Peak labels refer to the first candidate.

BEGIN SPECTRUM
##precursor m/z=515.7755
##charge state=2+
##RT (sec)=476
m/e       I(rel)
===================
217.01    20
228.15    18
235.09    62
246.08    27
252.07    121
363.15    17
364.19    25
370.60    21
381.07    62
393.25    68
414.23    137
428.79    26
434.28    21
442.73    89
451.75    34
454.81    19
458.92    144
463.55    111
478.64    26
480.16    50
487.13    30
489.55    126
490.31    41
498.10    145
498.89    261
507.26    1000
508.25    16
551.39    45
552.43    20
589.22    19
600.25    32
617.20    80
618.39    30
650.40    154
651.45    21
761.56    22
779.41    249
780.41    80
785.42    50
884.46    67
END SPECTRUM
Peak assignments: 246.08 y2; 414.23 y4; 551.39 y5; 650.40 y6; 779.41 y7; 458.92 y8^2; 252.07 b2; 381.07 b3; 480.16 b4; 617.20 b5; 785.42 b7; 884.46 b8; 442.73 b8^2; 228.15 y2-18; 235.09 b2-17; 363.15 b3-18; 364.19 b3-17; 600.25 b5-17; 552.43 y5+i; 618.39 b5+i; 651.45 y6+i; 780.41 y7+i
Best match: NHEVHPAVK (prob. 0.99)
Modified residues: none; Formula: C45H71N15O13; Theoretical neutral mass: 1029.5356 Da; Precursor error: +0.8 ppm; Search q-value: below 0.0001; Protein: DUF4393 domain-containing protein (NWMN_0274, A0A0H3KFS4); Species: Staphylococcus aureus; Precursor neutral mass: 1029.536 Da; Order not shown by the fragments: P6-A7

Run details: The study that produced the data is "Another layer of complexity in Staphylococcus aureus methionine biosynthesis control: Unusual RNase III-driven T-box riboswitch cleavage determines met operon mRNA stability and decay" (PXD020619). Derived from Staphylococcus aureus subsp. aureus str. Newman. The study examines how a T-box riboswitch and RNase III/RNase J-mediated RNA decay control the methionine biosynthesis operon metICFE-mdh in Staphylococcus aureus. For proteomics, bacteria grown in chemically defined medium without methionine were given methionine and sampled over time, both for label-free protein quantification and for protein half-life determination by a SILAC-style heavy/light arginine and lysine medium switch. The protease here was trypsin. Fragmentation used: CID. Fragment masses are of low resolution, good to about 0.5 m/z.